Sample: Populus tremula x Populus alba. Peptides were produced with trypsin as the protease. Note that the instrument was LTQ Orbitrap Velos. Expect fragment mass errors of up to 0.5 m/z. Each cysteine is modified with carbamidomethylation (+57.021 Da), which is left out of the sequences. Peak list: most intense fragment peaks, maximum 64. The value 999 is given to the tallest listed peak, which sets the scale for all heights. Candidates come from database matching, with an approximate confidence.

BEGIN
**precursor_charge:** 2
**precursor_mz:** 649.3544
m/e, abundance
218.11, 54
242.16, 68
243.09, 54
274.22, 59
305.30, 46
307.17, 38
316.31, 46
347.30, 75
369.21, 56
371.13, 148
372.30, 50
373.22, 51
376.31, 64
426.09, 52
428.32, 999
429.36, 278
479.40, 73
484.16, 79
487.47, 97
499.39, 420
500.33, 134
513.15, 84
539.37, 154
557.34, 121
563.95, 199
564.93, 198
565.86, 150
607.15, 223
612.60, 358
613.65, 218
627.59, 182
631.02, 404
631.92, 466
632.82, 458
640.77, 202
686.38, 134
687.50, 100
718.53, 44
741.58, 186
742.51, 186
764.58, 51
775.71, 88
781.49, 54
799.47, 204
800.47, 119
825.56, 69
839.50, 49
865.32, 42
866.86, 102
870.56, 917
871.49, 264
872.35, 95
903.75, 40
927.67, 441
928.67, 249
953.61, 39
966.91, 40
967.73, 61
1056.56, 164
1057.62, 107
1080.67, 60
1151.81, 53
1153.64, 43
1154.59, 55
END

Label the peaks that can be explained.
428.32 y4+ or b5+ | 870.56 y8+ | 927.67 y9+ | 499.39 y5+ | 612.60 y6+ | 871.49 y8+ isotope | 928.67 y9+ isotope | 799.47 b8+ | 640.77 precursor-H2O++ | 741.58 y7+ | 1056.56 y10+ | 539.37 b6-H2O+ | 371.13 b4+ | 500.33 y5+ isotope | 686.38 b7+ | 557.34 b6+ | 800.47 b8+ isotope | 1057.62 y10+ isotope | 242.16 b3+ | 967.73 b10+ | 1080.67 b11+ | 218.11 y2+ | 781.49 b8-H2O+ | 372.30 b4+ isotope

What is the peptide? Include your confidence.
{"AGIEGEEIAPLAK": 0.99}

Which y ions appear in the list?
y2, y5, y6, y7, y8, y9 and y10.

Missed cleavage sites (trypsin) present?
No missed sites.

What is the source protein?
Uncharacterized protein (D5086_003782, A0ACC4D7F4), residues 592 to 604.

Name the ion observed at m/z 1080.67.
What appears at m/z 1080.67 is b11+, namely the first 11 residues (AGIEGEEIAPL), charge 1+.